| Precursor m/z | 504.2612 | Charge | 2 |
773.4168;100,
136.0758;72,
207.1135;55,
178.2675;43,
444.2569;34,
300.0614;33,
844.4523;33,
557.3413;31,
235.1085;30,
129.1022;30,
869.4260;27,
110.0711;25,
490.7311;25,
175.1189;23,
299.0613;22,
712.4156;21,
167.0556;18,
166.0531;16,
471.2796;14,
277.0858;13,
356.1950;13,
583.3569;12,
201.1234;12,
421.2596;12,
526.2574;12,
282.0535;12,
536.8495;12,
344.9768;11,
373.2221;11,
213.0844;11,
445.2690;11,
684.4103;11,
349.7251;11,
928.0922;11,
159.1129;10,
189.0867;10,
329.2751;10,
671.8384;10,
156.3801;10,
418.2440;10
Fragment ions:
  175.1189 y_1 +R
  373.2221 y_3 +PT
  444.2569 y_4 +A
  557.3413 y_5 +I
  773.4168 y_7 +SE
  844.4523 y_8 +A
  235.1085 b_2 +YA
  356.1950 y_3-NH3
  207.1135 a_2
  136.0758 imm(Y)
Top hit: YASEIAPTR [confident]
Modifications: none; Calculated mass: 1006.5084 Da; Mass error: -0.5 ppm; Matched intensity: 45%; Backbone bonds with an ion: 6 of 8; Organism: Homo sapiens; Measured neutral mass: 1006.508 Da; Residues whose order the peaks leave open: S3-E4, P7-T8

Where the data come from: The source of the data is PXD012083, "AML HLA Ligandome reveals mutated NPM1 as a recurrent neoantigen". Derived from Homo sapiens. Experimental condition: clinical group: acute myeloid leukemia; extract: HLA-bound peptides (immunoprecipitation). Digestion: none; peptides measured without protease treatment. For these spectra the fragmentation method was HCD.